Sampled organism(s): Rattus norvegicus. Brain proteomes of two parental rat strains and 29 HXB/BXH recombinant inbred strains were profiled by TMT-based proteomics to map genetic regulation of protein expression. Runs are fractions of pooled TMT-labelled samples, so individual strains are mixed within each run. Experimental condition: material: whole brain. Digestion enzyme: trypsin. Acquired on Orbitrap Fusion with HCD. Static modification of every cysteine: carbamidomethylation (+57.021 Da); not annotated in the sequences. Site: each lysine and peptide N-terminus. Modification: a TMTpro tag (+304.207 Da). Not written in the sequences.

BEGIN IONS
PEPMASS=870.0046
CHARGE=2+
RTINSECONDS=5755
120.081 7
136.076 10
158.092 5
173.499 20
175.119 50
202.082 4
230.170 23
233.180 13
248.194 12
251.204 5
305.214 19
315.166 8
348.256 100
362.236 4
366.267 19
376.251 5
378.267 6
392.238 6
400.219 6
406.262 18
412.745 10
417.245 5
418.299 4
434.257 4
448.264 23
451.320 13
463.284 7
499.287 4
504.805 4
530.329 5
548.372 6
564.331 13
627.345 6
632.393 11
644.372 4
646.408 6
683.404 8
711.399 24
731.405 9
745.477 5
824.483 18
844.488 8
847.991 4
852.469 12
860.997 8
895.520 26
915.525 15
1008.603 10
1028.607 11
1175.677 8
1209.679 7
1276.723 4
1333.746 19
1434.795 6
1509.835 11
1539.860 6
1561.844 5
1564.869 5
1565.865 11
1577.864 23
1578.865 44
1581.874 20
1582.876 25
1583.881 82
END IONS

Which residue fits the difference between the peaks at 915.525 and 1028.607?
Difference 113.082, in line with leucine or isoleucine (L/I) (residue mass 113.084).

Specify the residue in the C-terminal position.
Arginine, i.e. R.

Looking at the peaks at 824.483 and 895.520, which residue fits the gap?
The gap amounts to 71.037; the matching residue is alanine (A) at residue mass 71.037.

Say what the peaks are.
y1 +R 175.119
y3 +LE 417.245
y4 +I 530.329
y5 +N 644.372
y6 +S 731.405
y7 +L 844.488
y8 +A 915.525
y9 +I 1028.607
y10 +F 1175.677
y11 +T 1276.723
y12 +G 1333.746
b1 +T 406.262
b2 +G 463.284
b3 +T 564.331
b4 +F 711.399
b5 +I 824.483
b6 +A 895.520
b7 +L 1008.603
b9 +SN 1209.679
y1-NH3 158.092
y3-NH3 400.219
y5-NH3 627.345
a1 378.267
a4 683.404
precursor-H2O^2 860.997
int LSN 315.166
imm(F) 120.081
whole tag 305.214

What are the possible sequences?
TGTFIALSNILER
ID confidence: secure
Runners-up: none found

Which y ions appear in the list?
y1, y3, y4, y5, y6, y7, y8, y9, y10, y11 and y12.

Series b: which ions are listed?
b1, b2, b3, b4, b5, b6, b7 and b9.

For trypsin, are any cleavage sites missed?
No site was missed.

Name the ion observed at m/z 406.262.
The ion at m/z 406.262 is b1, corresponding to the first residue (T), charge 1+.